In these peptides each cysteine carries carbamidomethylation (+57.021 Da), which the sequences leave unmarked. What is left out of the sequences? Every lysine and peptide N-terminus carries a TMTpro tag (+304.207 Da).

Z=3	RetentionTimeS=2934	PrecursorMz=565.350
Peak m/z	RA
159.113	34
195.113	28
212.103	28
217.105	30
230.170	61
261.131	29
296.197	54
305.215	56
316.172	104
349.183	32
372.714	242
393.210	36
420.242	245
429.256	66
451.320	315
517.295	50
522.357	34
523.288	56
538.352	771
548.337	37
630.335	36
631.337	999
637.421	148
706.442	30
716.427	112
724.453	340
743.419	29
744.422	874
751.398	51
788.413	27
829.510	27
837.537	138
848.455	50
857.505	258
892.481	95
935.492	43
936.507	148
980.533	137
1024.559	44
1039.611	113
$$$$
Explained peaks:
- internal-PN, 212.103
- intact tag, 305.215
- b1, 420.242
- y1, 451.320
- b2, 517.295
- y2, 538.352
- b3, 631.337
- y3, 637.421
- y4-H2O, 706.442
- a4, 716.427
- y4, 724.453
- b4, 744.422
- a5, 829.510
- y5, 837.537
- b5, 857.505
- b7-H2O, 1039.611
Candidate: DPNLLLSVSK (0.99)
Modifications: only the fixed ones | Formula: C64[13C]14H134N14[15N]4O22 | Explained intensity: 75% | Cleavages seen: 9 of 9 | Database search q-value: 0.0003 | Stretches of unproven order: none

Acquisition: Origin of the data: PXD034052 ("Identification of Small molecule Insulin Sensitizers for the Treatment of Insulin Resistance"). Source species: Mus musculus. The enzyme used for digestion was trypsin. The instrument was Orbitrap Eclipse, and the fragmentation method was HCD.